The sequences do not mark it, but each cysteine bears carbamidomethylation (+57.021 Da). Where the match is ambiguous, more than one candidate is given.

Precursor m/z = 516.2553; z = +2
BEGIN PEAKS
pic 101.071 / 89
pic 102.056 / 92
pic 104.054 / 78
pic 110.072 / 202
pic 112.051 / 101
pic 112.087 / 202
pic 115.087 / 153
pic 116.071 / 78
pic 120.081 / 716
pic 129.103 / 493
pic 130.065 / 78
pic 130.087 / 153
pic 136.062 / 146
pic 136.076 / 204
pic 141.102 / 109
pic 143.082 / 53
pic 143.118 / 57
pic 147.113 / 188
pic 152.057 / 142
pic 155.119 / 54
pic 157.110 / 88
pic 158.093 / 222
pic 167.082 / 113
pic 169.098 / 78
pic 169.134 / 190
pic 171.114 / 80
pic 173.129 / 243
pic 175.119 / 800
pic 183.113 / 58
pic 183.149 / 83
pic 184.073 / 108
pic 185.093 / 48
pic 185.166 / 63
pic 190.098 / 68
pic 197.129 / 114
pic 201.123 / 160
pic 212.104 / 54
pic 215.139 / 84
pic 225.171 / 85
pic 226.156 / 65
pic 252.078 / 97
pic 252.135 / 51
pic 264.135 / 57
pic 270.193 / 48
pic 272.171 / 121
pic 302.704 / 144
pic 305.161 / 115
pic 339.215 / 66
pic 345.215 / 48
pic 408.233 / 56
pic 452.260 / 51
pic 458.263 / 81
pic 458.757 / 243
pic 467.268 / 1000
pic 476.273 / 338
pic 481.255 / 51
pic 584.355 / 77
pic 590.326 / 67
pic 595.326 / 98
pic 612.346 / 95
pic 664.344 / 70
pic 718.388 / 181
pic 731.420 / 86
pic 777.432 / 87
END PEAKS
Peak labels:
y1 175.119
y5 595.326
b2 270.193
y1-H2O 157.110
y1-NH3 158.093
y2-NH3 305.161
y6-H3PO4 664.344
y7-H3PO4 777.432
b3-H3PO4 339.215
b6-H3PO4 612.346
prec-H3PO4 2+ 467.268
imm R-NH3 112.087
imm F 120.081
Ranked matches:
* RIS[Phospho]SSVFR | moderate
* RISS[Phospho]SVFR | very weak
* RISSS[Phospho]VFR | very weak
Neutral mass: 1030.496 Da

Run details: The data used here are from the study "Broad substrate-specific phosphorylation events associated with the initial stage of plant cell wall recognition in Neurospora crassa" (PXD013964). Source organism: Neurospora crassa. Experimental condition: strain: FGSC 2489; genotype: wild type; medium: Vogel's salts, pre-grown on 2% sucrose; treatment: D-xylose; dose: 2 mM; time: 2 minute; extract: IMAC phosphopeptide enrichment. The peptides were measured on Q Exactive.